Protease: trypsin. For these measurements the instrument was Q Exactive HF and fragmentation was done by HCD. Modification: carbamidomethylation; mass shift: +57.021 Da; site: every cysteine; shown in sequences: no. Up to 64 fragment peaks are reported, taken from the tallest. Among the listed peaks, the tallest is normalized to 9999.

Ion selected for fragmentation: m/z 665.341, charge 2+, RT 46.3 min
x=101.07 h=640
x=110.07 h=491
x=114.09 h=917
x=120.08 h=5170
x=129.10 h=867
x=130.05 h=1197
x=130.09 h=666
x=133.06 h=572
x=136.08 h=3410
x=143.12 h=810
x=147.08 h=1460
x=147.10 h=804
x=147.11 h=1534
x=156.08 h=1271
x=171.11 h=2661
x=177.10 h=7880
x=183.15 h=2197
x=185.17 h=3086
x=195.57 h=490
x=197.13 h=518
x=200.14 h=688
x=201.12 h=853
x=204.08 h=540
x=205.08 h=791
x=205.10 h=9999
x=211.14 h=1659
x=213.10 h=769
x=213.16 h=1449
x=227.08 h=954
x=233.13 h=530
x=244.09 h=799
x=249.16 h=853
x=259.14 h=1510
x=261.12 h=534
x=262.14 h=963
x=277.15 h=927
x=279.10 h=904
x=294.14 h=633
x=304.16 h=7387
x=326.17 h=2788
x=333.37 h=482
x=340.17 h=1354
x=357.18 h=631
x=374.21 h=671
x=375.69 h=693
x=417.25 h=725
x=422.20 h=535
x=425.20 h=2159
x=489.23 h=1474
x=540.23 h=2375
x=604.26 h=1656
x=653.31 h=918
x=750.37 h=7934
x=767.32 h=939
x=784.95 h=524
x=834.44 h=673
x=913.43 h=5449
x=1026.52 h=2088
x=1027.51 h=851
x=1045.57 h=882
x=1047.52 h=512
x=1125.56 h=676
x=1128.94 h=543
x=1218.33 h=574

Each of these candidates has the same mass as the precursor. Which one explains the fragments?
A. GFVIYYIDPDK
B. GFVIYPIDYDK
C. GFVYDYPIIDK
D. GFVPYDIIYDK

Chosen: B (GFVIYPIDYDK). Ion matches (b and y): 9 for A, 12 for B, 5 for C and 6 for D.

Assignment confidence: 99%
Assigned peaks:
* 120.08 = F immonium
* 129.10 = y1-H2O
* 130.09 = y1-NH3
* 136.08 = Y immonium
* 147.11 = y1
* 177.10 = a2
* 183.15 = int PI-CO
* 185.17 = int VI-CO
* 205.10 = b2
* 211.14 = int PI
* 213.16 = int VI
* 233.13 = int YP-CO
* 249.16 = int IY-CO
* 261.12 = int YP
* 262.14 = y2
* 277.15 = int IY
* 304.16 = b3
* 326.17 = int PID
* 375.69 = y6 2+
* 417.25 = b4
* 425.20 = y3
* 489.23 = int YPID
* 540.23 = y4
* 604.26 = int PIDYD
* 653.31 = y5
* 750.37 = y6
* 913.43 = y7
* 1026.52 = y8